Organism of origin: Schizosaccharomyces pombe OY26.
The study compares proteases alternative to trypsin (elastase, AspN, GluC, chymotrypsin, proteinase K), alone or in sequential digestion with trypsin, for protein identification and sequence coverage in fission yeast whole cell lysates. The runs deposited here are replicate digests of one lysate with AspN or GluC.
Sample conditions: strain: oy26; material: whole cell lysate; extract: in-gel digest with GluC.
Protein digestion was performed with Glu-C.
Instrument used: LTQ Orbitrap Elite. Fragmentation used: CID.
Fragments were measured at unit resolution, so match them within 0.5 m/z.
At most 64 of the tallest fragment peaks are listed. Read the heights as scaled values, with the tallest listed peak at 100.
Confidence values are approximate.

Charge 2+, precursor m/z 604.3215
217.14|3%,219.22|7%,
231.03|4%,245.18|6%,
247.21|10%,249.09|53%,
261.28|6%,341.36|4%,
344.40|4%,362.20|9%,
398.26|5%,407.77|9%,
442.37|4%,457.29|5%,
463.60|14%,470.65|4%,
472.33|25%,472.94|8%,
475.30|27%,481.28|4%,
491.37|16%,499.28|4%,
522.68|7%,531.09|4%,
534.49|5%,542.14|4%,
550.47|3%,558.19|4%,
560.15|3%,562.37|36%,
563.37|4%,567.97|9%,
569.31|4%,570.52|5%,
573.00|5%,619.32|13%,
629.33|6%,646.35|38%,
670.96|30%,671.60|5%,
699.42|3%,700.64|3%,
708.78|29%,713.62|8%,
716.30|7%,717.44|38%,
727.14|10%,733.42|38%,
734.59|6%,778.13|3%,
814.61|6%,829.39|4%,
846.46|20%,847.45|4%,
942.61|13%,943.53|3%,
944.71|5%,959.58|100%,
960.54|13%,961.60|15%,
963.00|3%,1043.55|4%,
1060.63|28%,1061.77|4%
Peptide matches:
1. FVPFAGNLITE, 0.98
Modifications: none
Chemical formula: C58H86N12O16
Intensity explained: 65%
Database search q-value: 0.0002
Explained peaks: y2 249.09, y3 362.20, y4 475.30, y6 646.35, y7 717.44, y9 961.60, b2 247.21, b4 491.37, b5 562.37, b6 619.32, b7 733.42, b8 846.46, b9 959.58, y4-H2O 457.29, y6-NH3 629.33, y7-H2O 699.42, b7-NH3 716.30, b8-NH3 829.39, b9-NH3 942.61, a2 219.22, y10 or b10 1060.63, b5 13C 563.37, b7 13C 734.59, b9 13C 960.54